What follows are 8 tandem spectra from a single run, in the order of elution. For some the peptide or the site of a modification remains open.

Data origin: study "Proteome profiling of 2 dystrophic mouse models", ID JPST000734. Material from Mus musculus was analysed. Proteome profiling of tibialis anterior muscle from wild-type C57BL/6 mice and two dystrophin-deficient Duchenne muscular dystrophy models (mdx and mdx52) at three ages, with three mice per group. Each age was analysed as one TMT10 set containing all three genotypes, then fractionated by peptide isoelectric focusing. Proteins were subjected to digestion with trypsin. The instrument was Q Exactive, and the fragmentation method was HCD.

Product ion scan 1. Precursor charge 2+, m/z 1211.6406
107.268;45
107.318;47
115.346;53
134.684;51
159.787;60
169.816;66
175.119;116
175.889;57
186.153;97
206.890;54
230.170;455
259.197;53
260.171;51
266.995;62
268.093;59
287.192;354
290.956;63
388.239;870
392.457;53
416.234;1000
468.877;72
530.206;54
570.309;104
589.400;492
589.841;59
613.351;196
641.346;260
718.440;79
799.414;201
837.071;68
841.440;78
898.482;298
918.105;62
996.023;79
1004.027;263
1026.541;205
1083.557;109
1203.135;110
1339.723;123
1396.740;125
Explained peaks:
y1 175.119
y3 589.400
y4 718.440
y11 1339.723
y12 1396.740
y19++ 1004.027
b1 287.192
b2 416.234
b4 570.309
b5 641.346
b7 799.414
b8 898.482
b9 1026.541
b10 1083.557
a1 259.197
a2 388.239
a5 613.351
prec-NH3++ 1203.135
whole tag 230.170
Likeliest peptide: [+229.1629]-GEPGATGVQGPP[+15.9949]GPAGEEGK[+229.1629]R (more likely than not, 65%)

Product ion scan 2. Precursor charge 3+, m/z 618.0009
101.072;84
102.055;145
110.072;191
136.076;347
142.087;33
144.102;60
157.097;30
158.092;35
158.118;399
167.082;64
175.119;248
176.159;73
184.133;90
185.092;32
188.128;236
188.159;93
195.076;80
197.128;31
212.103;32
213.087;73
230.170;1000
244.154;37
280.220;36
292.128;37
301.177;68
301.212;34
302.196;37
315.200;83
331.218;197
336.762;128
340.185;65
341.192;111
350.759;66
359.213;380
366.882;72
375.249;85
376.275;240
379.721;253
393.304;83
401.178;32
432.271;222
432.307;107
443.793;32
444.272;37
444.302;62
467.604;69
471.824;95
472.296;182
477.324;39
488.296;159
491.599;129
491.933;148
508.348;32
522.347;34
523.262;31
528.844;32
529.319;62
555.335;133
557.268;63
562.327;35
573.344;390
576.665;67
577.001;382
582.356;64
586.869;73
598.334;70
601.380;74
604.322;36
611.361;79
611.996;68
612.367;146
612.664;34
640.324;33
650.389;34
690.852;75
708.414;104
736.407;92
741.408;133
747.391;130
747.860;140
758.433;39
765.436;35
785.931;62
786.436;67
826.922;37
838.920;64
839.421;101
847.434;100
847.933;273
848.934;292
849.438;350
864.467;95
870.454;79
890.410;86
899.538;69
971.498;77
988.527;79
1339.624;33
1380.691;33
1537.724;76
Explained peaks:
y1 376.275
y3++ 315.200
y4 758.433
y4++ 379.721
y6 988.527
y8++ 640.324
y9 1380.691
y9++ 690.852
y10++ 747.391
b1 359.213
b2 472.296
b3 573.344
b4 736.407
b5 864.467
y3-NH3 612.367
y4-NH3 741.408
y5-NH3 870.454
y6-NH3 971.498
b3-H2O 555.335
b5-NH3 847.434
a1 331.218
a2 444.302
a4 708.414
prec-H2O+++ 611.996
immonium Q 101.072
immonium E 102.055
immonium Y 136.076
whole tag 230.170
Likeliest peptide: [+229.1629]-ELTYQTEED[-18.0106]RK[+229.1629] (highly likely, 85%)
Precursor error: +1.6 ppm | Bond coverage: 8 of 10

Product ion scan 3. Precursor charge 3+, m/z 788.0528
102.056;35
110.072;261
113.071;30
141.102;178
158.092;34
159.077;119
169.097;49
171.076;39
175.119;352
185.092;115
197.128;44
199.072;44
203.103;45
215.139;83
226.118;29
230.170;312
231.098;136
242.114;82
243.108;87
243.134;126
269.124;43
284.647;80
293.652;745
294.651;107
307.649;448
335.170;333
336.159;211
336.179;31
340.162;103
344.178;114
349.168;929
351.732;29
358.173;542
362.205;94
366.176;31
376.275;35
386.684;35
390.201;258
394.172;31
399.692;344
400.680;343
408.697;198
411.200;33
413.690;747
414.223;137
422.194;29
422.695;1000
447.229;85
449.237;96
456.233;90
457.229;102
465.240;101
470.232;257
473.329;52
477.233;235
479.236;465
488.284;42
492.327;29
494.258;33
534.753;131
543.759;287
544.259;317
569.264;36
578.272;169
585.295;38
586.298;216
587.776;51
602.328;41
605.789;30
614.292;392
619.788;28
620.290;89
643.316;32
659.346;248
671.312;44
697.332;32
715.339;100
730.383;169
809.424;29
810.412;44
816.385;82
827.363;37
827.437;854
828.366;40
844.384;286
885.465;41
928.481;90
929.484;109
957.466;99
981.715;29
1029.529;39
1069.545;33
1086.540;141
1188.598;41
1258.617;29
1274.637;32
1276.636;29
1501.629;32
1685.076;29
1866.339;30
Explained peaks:
y1 175.119
y4 488.284
y5 602.328
y6 659.346
y7 730.383
y8 827.437
y8++ 414.223
y9 928.481
y10 1029.529
y13 1274.637
b1 390.201
b2 477.233
b3 614.292
b3++ 307.649
b4 715.339
b4++ 358.173
b5 844.384
b5++ 422.695
b6 957.466
b6++ 479.236
b7++ 543.759
y1-NH3 158.092
y5-NH3 585.295
y8-H2O 809.424
y8-NH3 810.412
y9-NH3++ 456.233
b4-H2O 697.332
b4-H2O++ 349.168
b5-H2O++ 413.690
b6-H2O++ 470.232
b7-H2O++ 534.753
b8-H2O++ 578.272
a1 362.205
a2 449.237
a3 586.298
a5 816.385
int. PA-CO 141.102
int. TG 159.077
int. PA 169.097
int. TT-H2O 185.092
int. TT 203.103
int. EL-CO 215.139
int. PAG 226.118
int. TE 231.098
int. AGN 243.108
int. EL 243.134
int. PAGN 340.162
int. PAGNA 411.200
immonium E 102.056
immonium H 110.072
whole tag 230.170
b7++ isotope 544.259
y9 isotope 929.484
Likeliest peptide: [+229.1629]-C[+57.0215]SHTELESTGTTPAGNALER isolated at M+2 (almost certain, 99%)
Bond coverage: 15 of 19

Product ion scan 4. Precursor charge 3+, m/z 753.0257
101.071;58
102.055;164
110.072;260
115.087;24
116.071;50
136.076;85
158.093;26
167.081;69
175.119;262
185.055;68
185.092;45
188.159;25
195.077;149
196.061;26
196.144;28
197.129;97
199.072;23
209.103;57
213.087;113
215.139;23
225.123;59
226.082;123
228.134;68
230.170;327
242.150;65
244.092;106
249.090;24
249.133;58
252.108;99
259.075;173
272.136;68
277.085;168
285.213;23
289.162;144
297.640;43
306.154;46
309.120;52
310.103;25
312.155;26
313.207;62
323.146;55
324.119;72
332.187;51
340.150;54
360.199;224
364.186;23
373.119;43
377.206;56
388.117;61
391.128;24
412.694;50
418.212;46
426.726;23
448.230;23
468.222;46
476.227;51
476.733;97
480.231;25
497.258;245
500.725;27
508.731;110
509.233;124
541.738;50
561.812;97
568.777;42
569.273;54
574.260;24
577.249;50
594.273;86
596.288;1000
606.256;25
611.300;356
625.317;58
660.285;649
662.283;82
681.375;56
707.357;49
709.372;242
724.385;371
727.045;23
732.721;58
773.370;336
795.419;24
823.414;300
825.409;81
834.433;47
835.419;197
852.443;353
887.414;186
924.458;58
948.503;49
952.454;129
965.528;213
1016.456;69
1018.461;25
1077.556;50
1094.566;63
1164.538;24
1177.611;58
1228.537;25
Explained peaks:
y1 175.119
y2 289.162
b1 377.206
b4 660.285
b5 773.370
b6 887.414
b7 1016.456
y1-NH3 158.093
y2-NH3 272.136
b4-CH4SO 596.288
b5-CH4SO 709.372
b6-CH4SO 823.414
b7-CH4SO 952.454
immonium Q 101.071
immonium E 102.055
immonium H 110.072
whole tag 230.170
Likeliest peptide: [+229.1629]-M[+15.9949]EGD[-18.0106]LNEMEIQLNHSNR (less likely, 35%); alternatively [+229.1629]-M[+15.9949]E[-18.0106]GDLNEMEIQLNHSNR (less likely, 5%)
Localization is not certain.

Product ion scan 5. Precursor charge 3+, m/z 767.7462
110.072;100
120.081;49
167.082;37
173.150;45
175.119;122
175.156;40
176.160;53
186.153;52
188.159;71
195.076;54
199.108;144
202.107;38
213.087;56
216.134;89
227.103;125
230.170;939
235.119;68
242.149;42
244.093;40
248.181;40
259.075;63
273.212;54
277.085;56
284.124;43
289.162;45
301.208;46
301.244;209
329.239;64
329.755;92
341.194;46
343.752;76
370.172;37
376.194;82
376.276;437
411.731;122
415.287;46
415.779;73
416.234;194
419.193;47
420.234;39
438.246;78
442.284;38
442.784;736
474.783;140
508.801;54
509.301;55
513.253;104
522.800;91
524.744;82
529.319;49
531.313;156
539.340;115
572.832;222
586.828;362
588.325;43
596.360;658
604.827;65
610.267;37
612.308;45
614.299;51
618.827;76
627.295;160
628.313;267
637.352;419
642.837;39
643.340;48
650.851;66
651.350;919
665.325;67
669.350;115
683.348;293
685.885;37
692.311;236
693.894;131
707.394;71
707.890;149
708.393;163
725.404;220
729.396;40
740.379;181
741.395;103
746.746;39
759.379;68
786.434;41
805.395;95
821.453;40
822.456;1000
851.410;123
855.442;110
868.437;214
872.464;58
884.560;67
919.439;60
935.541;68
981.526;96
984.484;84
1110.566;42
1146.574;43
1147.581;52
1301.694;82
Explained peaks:
y1 376.276
y2 539.340
y3 596.360
y4 725.404
y5 822.456
y5++ 411.731
y6 935.541
b1 329.239
b2++ 343.752
b4++ 474.783
b6++ 618.827
b7++ 683.348
y4-H2O 707.394
b4-CH4SO 884.560
b7-CH4SO 1301.694
a1 301.244
int. PEG 284.124
whole tag 230.170
y4-H2O isotope 708.393
Likeliest peptide: [+229.1629]-VK[+229.1629]M[+15.9949]DC[+57.0215]QEIPEGYK[+229.1629] isolated at M+1 (almost certain, 99%)
Bond coverage: 10 of 12

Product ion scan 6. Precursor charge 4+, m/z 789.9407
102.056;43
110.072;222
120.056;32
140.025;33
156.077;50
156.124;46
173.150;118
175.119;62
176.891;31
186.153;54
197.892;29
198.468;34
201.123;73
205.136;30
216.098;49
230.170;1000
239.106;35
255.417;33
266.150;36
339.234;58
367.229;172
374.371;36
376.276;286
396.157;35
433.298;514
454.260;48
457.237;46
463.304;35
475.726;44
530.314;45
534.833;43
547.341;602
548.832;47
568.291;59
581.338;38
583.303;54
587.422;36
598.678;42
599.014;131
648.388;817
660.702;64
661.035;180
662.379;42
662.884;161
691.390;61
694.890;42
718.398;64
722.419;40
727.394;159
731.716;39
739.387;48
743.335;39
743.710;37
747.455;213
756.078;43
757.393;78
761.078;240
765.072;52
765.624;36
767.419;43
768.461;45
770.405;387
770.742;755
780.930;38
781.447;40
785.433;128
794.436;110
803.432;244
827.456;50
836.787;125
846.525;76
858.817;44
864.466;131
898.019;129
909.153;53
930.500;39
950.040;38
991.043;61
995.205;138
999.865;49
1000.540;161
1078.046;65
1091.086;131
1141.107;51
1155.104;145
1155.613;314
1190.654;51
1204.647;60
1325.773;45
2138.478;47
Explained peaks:
y1 376.276
y2 433.298
y3 547.341
y4 648.388
y5 747.455
y6 846.525
b1 367.229
b2 454.260
b3 583.303
b5 739.387
b6++ 548.832
b8++ 662.884
b12+++ 598.678
b14+++ 660.702
b16+++ 727.394
b17++ 1155.104
b17+++ 770.405
b18++ 1204.647
b18+++ 803.432
y3-NH3 530.314
a1 339.234
int. VT 201.123
int. TN 216.098
immonium E 102.056
immonium H 110.072
whole tag 230.170
b12+++ isotope 599.014
b14+++ isotope 661.035
b17+++ isotope 770.742
b17++ isotope 1155.613
Likeliest peptide: [+229.1629]-HSEGVK[+229.1629]VEVVRDGEAEEVVTNGK[+229.1629] isolated at M+2 (almost certain, 99%)
Bond coverage: 15 of 22

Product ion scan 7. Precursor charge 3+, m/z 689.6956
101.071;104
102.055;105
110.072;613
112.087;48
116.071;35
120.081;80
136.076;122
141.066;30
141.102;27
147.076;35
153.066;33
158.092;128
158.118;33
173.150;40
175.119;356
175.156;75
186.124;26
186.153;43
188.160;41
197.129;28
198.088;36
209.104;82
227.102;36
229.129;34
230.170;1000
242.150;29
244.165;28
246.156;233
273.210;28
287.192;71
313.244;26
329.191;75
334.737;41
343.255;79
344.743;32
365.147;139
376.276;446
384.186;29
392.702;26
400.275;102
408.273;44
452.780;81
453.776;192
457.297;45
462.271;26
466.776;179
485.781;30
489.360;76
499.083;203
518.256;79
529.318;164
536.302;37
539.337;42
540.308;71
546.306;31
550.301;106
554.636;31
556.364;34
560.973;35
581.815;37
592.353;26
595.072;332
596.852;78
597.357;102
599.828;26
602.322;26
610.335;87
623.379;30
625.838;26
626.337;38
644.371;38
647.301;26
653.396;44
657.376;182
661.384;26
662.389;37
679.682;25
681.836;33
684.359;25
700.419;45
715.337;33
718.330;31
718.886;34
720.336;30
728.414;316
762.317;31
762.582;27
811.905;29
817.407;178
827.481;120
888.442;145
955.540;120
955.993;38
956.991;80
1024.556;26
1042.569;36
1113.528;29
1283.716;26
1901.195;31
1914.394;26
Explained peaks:
y1 175.119
y2 246.156
y4 518.256
y5 647.301
y6 718.330
y7 817.407
y8 888.442
b1 287.192
b2 400.275
b3 529.318
b4 657.376
b5 728.414
b6 827.481
b7 955.540
b8 1042.569
b10++ 625.838
y1-NH3 158.092
y2-NH3 229.129
b8-H2O 1024.556
a5 700.419
int. AVA 242.150
immonium Q 101.071
immonium E 102.055
immonium H 110.072
immonium R-NH3 112.087
whole tag 230.170
b10++ isotope 626.337
Likeliest peptide: [+229.1629]-GIEQAVQSHAVAEE[+14.0157]EAR (about even, 45%); alternatively [+229.1629]-GIEQAVQSHAVAEEE[+14.0157]AR (about even, 45%)
Localization is not certain.

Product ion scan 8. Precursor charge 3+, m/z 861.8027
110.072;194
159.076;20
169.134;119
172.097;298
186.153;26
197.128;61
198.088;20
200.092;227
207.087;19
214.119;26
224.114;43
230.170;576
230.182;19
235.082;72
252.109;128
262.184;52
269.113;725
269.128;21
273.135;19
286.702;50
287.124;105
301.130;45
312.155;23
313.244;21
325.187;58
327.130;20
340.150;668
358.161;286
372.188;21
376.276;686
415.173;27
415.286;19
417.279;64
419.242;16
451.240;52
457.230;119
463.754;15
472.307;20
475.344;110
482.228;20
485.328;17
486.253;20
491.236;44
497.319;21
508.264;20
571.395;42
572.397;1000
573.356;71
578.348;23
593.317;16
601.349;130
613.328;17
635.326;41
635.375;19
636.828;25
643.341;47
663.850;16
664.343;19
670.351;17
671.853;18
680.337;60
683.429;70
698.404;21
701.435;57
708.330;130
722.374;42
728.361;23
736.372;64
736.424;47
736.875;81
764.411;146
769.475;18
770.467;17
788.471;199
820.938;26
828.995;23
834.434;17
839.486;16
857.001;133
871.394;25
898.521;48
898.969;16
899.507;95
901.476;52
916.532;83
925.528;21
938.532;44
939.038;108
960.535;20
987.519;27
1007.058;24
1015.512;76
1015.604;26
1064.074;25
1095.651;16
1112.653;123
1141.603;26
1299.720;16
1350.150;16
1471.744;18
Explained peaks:
y1 376.276
y2 475.344
y3 572.397
y3++ 286.702
y4 701.435
y5 788.471
y6 916.532
y7 1015.604
y8 1112.653
b6++ 419.242
b9++ 643.341
b10++ 671.853
b11 1471.744
b11++ 736.372
b13++ 834.434
y4-H2O 683.429
y5-H2O 770.467
y6-H2O 898.521
y6-NH3 899.507
int. PVQ 325.187
int. SAVN 372.188
int. NHY 415.173
immonium H 110.072
whole tag 230.170
b11++ isotope 736.875
Likeliest peptide: [+229.1629]-VSAVNHYGK[+100.0160]GEPVQSEPVK[+229.1629] (more likely than not, 80%)